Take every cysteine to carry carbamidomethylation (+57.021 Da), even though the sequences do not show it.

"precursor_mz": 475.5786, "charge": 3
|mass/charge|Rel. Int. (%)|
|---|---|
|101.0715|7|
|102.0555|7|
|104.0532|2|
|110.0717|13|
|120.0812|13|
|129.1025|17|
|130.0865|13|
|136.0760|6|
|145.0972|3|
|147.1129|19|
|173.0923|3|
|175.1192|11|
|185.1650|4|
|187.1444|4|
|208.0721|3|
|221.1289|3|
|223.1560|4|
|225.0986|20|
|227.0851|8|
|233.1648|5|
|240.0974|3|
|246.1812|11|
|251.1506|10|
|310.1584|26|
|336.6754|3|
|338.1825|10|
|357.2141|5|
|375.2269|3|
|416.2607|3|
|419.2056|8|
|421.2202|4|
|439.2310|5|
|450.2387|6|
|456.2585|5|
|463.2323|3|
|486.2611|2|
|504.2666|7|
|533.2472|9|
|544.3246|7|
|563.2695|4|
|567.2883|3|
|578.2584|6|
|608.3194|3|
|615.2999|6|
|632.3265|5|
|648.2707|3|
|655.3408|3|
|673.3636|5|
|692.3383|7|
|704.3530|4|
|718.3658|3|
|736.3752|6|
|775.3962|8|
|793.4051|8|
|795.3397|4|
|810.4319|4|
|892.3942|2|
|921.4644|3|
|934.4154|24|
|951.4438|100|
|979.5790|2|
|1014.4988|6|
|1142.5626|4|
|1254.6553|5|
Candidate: SHLTK(+226.08)QEEVK
Confidence: 90%
Other contenders: none in contention
Mods: biotinylation on K5 | Molecular formula: C61H101N17O20S | Monoisotopic mass: 1423.7129 Da | Explained intensity: 33% | Bond coverage: 8 of 9 | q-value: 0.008 | Protein: 73 kDa paraflagellar rod protein (PFRC, Q26789) | Residues: 544-553 | Order not fixed by the main ion series: S1-H2
What each peak is: imm(Q) 101.07, imm(E) 102.06, imm(H) 110.07, y1-18 129.10, y1-17 130.09, y1 147.11, b2 225.10, y2 246.18, b3 338.18, y3-18 357.21, y3 375.23, b4-18 421.22, b4 439.23, y4-18 486.26, y4 504.27, y5-17 615.30, y5 632.33, b5-18 775.40, b5 793.41, b6 921.46

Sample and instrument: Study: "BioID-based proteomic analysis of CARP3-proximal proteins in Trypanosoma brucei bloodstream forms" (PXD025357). This sample is of Trypanosoma brucei origin. Conditions of this sample: material: cells; time: bloodstream form. Proteins were digested with trypsin. The instrument was Q Exactive. Charge deconvolution was applied to those fragments whose charge was readable.